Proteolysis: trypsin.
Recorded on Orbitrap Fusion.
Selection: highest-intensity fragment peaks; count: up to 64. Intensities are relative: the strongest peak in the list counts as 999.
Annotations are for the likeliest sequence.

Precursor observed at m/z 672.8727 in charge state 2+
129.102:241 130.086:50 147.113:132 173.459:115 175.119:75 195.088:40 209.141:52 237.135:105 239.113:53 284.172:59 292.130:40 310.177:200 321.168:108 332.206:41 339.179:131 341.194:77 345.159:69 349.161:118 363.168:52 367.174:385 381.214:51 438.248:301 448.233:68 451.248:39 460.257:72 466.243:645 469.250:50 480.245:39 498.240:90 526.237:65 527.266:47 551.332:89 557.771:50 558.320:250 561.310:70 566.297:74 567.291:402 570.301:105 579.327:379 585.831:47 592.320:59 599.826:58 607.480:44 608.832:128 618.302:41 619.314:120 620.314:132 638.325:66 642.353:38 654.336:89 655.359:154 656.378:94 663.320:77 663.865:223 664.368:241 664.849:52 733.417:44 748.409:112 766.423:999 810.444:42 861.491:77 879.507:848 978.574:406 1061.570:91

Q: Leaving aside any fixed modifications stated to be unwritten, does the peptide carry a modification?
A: The answer is no.

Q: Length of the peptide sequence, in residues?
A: 13 residues in total.

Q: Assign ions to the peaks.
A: 129.102 -> y1-H2O, 130.086 -> y1-NH3, 147.113 -> y1, 195.088 -> int. GH, 209.141 -> int. HV-CO, 237.135 -> int. HV, 239.113 -> int. TH, 284.172 -> y2, 339.179 -> a4, 341.194 -> y3, 349.161 -> b4-H2O, 367.174 -> b4, 438.248 -> a5, 448.233 -> b5-H2O, 451.248 -> y4-H2O, 466.243 -> b5, 469.250 -> y4, 551.332 -> a6, 558.320 -> y10(2+), 561.310 -> b6-H2O, 570.301 -> y5, 579.327 -> b6, 599.826 -> b12(2+), 620.314 -> int. PVTQGH, 663.865 -> precursor-H2O(2+), 664.368 -> precursor-NH3(2+), 748.409 -> y7-H2O, 766.423 -> y7, 861.491 -> y8-H2O, 879.507 -> y8, 978.574 -> y9, 1061.570 -> b11

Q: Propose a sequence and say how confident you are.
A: AGTHVLPVTQGHK (0.99)